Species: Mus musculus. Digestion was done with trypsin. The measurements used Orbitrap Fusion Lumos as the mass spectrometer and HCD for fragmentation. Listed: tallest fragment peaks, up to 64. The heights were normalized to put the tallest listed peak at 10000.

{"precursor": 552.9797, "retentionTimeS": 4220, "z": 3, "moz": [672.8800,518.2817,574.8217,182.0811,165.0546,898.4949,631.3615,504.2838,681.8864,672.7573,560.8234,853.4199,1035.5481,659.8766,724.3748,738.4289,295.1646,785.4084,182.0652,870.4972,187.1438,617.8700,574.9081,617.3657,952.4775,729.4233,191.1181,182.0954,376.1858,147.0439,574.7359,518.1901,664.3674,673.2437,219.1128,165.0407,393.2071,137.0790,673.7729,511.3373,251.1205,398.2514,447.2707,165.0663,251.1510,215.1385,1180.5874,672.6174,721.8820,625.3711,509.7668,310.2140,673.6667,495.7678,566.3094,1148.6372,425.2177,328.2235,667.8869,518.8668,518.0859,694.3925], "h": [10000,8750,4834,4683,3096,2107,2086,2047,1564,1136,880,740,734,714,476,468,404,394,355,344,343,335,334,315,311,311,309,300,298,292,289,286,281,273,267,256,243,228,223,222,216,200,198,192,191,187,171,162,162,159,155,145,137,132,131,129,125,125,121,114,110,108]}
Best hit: RQLLNC[Carbamidomethyl]LHIITLY (high)
PTMs: carbamidomethylation on C6 | Explained intensity: 71% | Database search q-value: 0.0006 | Precursor neutral mass: 1655.917 Da | Termini: one end was not made by the enzyme | Residues the ladder does not order: R1-L3
Annotated peaks:
* 182.08 = y1
* 295.16 = y2
* 398.25 = b3
* 511.34 = b4
* 625.37 = b5
* 785.41 = b6
* 393.21 = b6(2+)
* 898.49 = b7
* 1035.55 = b8
* 518.28 = b8(2+)
* 1148.64 = b9
* 574.82 = b9(2+)
* 631.36 = b10(2+)
* 681.89 = b11(2+)
* 738.43 = b12(2+)
* 191.12 = b3-NH3(2+)
* 509.77 = b8-NH3(2+)
* 566.31 = b9-NH3(2+)
* 672.88 = b11-H2O(2+)
* 729.42 = b12-H2O(2+)
* 870.50 = a7
* 187.14 = int. IT-CO
* 215.14 = int. IT
* 251.15 = int. LH
* 310.21 = int. IIT-H2O
* 328.22 = int. IIT